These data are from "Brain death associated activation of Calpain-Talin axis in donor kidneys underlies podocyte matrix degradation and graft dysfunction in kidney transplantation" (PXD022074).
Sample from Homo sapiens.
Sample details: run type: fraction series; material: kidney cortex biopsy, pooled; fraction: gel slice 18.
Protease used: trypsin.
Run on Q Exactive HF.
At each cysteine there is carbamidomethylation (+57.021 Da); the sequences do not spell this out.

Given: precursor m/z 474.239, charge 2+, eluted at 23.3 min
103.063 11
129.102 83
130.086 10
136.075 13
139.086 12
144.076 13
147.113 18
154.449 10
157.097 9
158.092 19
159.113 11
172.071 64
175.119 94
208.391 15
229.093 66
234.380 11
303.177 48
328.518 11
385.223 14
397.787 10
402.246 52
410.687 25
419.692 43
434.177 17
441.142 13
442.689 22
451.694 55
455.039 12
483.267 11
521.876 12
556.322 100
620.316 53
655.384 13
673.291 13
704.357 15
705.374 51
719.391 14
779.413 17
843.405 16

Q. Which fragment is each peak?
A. 144.076 (a2) | 158.092 (y1-NH3) | 172.071 (b2) | 175.119 (y1) | 229.093 (b3) | 303.177 (y3) | 385.223 (y4-NH3) | 402.246 (y4) | 556.322 (y6-CH4SO) | 620.316 (y6) | 655.384 (y7-CH4SO) | 719.391 (y7)

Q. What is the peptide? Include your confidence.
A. NGGVM(ox)AVGAR
How sure: firm
Alternative assignments: -

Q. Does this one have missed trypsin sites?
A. There are none.

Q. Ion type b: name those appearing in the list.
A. b2 and b3.

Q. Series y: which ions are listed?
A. y1, y3, y4, y6 and y7.